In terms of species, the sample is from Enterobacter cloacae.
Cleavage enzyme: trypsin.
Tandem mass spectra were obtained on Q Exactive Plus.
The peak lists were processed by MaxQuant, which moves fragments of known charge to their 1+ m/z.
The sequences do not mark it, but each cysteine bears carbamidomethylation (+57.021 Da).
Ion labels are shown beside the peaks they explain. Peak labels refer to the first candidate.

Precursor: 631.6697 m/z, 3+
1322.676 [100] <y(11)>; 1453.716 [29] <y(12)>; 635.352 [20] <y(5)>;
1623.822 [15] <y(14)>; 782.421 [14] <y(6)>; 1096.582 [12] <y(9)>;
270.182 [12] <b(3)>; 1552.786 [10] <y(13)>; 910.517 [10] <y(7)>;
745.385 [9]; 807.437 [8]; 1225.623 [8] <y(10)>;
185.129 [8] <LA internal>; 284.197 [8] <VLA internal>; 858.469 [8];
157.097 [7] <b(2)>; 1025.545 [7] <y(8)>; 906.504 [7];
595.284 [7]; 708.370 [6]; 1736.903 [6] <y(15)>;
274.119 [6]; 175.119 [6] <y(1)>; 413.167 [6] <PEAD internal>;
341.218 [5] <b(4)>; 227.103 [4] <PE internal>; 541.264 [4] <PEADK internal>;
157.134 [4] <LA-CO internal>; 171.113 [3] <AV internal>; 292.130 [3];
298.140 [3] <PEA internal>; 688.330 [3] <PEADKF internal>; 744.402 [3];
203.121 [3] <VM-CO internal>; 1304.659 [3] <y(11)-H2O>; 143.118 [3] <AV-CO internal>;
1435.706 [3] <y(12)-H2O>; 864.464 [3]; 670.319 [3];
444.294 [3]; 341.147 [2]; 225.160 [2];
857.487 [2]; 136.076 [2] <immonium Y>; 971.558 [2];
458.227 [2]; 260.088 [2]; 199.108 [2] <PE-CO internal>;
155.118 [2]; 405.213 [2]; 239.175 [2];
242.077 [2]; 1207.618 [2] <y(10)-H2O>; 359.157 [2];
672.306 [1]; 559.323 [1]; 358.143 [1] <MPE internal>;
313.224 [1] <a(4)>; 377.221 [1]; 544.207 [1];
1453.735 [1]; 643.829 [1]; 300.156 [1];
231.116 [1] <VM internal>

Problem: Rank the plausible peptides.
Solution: GVLAVMPEADKFPYTVR
Match probability: 99%

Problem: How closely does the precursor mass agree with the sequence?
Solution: Computed m/z 631.6695, giving +0.4 ppm error.

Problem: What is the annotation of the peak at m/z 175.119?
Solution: The annotation at m/z 175.119 is y(1), which stands for the last residue (R), charge 1+.

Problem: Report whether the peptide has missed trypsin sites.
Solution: Uncut after K11; total 1.